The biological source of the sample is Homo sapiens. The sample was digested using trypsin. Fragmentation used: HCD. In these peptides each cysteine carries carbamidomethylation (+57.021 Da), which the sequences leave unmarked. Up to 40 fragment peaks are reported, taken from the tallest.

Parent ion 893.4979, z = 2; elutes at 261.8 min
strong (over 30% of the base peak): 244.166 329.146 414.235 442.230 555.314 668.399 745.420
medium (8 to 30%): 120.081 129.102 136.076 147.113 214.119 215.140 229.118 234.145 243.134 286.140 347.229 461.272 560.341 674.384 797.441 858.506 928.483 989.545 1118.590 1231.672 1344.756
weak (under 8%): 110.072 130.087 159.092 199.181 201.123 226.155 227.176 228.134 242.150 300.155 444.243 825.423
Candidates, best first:
- [+43.0058]-GIDIIIEMLANVNLSK: 99%
Calculated mass: 1784.9706 Da | Protein match: Quinone oxidoreductase (CRYZ, Q08257) | Residues: 217-232 | Order not shown by the fragments: G1-I2
What each peak is: [(147.113, "y1+"), (234.145, "y2+"), (347.229, "y3+"), (461.272, "y4+"), (560.341, "y5+"), (674.384, "y6+"), (745.420, "y7+"), (858.506, "y8+"), (989.545, "y9+"), (1118.590, "y10+"), (1231.672, "y11+"), (1344.756, "y12+"), (214.119, "b2+"), (329.146, "b3+"), (442.230, "b4+"), (555.314, "b5+"), (668.399, "b6+"), (797.441, "b7+"), (928.483, "b8+"), (129.102, "y1-H2O+"), (130.087, "y1-NH3+"), (444.243, "y4-NH3+"), (414.235, "a4+"), (199.181, "II-CO internal"), (201.123, "LS internal"), (215.140, "IE-CO internal"), (227.176, "II internal"), (228.134, "NL internal"), (229.118, "ID internal"), (243.134, "IE internal")]